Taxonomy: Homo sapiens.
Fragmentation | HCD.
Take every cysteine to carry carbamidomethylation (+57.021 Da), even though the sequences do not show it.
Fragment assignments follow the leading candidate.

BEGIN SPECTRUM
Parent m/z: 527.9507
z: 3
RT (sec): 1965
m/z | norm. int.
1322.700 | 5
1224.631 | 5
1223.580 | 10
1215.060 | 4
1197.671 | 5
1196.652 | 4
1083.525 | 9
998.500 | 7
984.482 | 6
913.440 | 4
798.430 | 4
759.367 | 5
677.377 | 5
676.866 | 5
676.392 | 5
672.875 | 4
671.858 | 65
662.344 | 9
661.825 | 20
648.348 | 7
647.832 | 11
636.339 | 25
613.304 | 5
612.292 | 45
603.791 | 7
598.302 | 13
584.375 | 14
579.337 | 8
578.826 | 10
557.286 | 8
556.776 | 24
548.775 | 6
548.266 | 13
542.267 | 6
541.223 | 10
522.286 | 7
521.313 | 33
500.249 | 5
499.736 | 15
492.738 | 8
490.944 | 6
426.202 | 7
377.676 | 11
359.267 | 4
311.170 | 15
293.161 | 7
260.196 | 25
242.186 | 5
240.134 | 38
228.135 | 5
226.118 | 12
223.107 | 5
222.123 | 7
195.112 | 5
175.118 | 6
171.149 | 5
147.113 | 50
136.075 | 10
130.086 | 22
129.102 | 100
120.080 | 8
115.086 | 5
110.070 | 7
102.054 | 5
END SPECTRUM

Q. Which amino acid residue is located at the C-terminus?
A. Residue: lysine (K).

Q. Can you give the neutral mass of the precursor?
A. The calculation (m/z − 1.00728) × 3 returns 1580.830 Da.

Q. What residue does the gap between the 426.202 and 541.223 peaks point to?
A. That is a gap of 115.021, so it matches aspartate (D) (residue mass 115.027).

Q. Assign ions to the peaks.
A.
120.080  imm F
129.102  y(1)-H2O
130.086  y(1)-NH3
147.113  y(1)
222.123  b(2)-H2O
223.107  b(2)-NH3
226.118  int. PQ
228.135  int. QV
240.134  b(2)
242.186  y(2)-H2O
260.196  y(2)
293.161  b(3)-H2O
311.170  b(3)
359.267  y(3)
377.676  b(7) 2+
426.202  b(4)
499.736  b(9) 2+
521.313  y(9) 2+
541.223  b(5)
548.266  b(10) 2+
578.826  y(10) 2+
584.375  y(5)
612.292  b(11) 2+
636.339  y(11) 2+
661.825  b(12) 2+
671.858  y(12) 2+
1223.580  b(11)

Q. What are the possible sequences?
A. [Gln->pyro-Glu]-QKADDGRPFPQVIK
Estimated probability: 99%

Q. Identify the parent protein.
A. Fructose-bisphosphate aldolase A (ALDOA, P04075), residues 86 to 99.

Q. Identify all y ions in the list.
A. y1, y2, y3, y5, y9, y10, y11 and y12.

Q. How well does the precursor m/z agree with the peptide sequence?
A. m/z calculated: 527.9510. Resulting error: -0.5 ppm.

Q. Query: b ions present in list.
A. b2, b3, b4, b5, b7, b9, b10, b11 and b12.